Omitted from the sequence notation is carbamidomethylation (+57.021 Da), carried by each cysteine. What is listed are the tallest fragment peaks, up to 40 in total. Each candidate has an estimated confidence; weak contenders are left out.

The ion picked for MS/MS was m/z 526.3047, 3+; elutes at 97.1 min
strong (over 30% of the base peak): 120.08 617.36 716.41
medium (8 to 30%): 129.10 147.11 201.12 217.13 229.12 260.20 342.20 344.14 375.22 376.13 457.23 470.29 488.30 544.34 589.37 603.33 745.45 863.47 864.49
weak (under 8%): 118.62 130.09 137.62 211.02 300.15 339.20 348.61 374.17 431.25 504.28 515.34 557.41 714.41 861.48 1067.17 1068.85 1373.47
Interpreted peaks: {"147.11": "y1", "260.20": "y2", "375.22": "y3", "488.30": "y4", "603.33": "y5", "716.41": "y6", "863.47": "y7", "470.29": "b4", "617.36": "b5", "714.41": "b6", "861.48": "b7", "129.10": "y1-H2O", "130.09": "y1-NH3", "339.20": "b3-H2O", "589.37": "a5", "201.12": "LD-CO internal", "229.12": "LD internal", "342.20": "LDI internal", "344.14": "DID internal", "457.23": "LDID internal", "120.08": "F immonium"}
Peptide: DKLIFPFLDIDLK
Probability: 99%
PTMs: none
Elemental formula: C77H121N15O20
Monoisotopic mass: 1575.8912 Da
Intensity explained: 76%
Cleavages seen: 9 of 12
Precursor neutral mass: 1575.892 Da
Stretches of unproven order: D1-I4

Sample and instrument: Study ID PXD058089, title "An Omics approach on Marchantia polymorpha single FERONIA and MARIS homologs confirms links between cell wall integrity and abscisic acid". Sample organism: Marchantia polymorpha. Experimental condition: run type: fraction series; material: thallus with rhizoids; pooled conditions: Tak-1, Tak-2, Mpfer-1, Mpmri-1; extract: strong cation exchange fractionation; fraction: SCX fraction 7. Proteolysis: trypsin. Spectra were acquired by HCD fragmentation; the instrument was Q Exactive Plus.